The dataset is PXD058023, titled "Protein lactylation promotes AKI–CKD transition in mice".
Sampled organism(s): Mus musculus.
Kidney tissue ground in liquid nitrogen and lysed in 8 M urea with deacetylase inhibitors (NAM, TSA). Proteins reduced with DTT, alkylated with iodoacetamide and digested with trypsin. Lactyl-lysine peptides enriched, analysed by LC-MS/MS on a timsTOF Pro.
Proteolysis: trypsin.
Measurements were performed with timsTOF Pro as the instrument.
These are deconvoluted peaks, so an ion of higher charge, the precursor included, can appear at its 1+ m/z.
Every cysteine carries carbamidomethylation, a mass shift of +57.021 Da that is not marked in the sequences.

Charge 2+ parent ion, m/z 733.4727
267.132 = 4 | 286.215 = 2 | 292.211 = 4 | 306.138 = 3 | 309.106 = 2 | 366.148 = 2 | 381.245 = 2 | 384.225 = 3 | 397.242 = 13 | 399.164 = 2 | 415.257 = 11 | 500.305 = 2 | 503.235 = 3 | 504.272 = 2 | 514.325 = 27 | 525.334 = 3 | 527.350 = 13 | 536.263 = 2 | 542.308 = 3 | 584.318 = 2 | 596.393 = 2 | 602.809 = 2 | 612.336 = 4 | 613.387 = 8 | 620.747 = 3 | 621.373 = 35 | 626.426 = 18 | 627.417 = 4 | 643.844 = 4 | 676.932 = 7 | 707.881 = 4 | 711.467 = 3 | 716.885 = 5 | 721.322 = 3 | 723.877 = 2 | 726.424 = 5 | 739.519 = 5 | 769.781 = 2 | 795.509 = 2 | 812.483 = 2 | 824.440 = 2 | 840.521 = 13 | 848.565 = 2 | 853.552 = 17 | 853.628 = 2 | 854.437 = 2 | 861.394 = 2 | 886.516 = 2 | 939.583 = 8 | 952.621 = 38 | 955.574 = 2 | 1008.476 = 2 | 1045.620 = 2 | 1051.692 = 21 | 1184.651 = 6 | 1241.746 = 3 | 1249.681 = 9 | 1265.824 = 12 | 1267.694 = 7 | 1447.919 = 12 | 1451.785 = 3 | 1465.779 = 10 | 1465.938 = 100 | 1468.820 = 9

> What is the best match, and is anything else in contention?
1. LSK[hydroxyisobutyryl]VVNIVPVIAK | 0.90

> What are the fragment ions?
[(397.242, "b3-18"), (415.257, "b3"), (514.325, "b4"), (626.426, "y6"), (676.932, "y12(2+)"), (840.521, "b7"), (853.552, "y8"), (939.583, "b8"), (952.621, "y9"), (1051.692, "y10"), (1265.824, "y11"), (1465.938, "precursor")]

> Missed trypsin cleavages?
It has none.